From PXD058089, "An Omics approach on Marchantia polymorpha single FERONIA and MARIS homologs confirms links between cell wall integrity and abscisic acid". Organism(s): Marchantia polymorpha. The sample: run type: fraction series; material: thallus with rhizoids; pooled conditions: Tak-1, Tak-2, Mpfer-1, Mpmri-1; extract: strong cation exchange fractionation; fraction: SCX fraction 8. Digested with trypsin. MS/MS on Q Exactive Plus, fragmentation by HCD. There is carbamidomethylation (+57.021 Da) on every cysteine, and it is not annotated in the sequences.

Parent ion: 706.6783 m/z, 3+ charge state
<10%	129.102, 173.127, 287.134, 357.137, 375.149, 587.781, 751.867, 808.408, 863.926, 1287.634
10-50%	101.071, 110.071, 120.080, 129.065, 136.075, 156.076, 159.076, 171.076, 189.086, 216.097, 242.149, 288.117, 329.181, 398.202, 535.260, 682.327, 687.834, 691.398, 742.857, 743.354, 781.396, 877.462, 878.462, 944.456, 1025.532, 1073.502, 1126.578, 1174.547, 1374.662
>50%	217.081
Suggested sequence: TDASQLQSLTEYVFHLEH
ID confidence: secure
Alternative assignments: none
Explained intensity: 84% | Protein match: CSN8/PSMD8/EIF3K domain-containing protein (AXG93_48s1030, A0A176VXY0) | Protein positions: 195-212 | Precursor neutral mass: 2117.013 Da | Residues whose order the peaks leave open: T1-D2, L16-E17
What each peak is:
  101.07 imm(Q)
  110.07 imm(H)
  120.08 imm(F)
  136.08 imm(Y)
  156.08 y1
  159.08 internal-AS
  189.09 a2
  216.10 internal-SQ
  217.08 b2
  242.15 internal-QL
  287.13 internal-ASQ
  288.12 b3
  329.18 internal-SQL
  357.14 b4-H2O
  375.15 b4
  398.20 y3
  535.26 y4
  587.78 y9++
  682.33 y5
  687.83 y11++
  742.86 y12-H2O++
  743.35 y12-NH3++
  751.87 y12++
  781.40 y6
  808.41 y13++
  863.93 y14-NH3++
  944.46 b9
  1073.50 y8
  1174.55 b11
  1287.63 y10
  1374.66 y11